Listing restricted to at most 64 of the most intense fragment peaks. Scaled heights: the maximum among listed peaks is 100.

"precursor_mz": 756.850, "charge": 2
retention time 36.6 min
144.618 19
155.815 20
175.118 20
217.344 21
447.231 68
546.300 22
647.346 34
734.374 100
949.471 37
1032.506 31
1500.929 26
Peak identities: y1 175.118 | y4 447.231 | y5 546.300 | y6 647.346 | y7 734.374 | y9 949.471 | y10-64 1032.506
Assignment: LSSEM[+15.9949]NTSTVNSAR
Chance of being right: 0.90
Alternative assignments: none found
Modified residues: oxidation on M5 | Theoretical neutral mass: 1511.6886 Da | Explained intensity: 78% | Cleavages seen: 6 of 13 | Measured neutral mass: 1511.685 Da

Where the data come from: The study covers Homo sapiens and Mus musculus. Digestion of the proteins employed trypsin. Spectra from Q Exactive.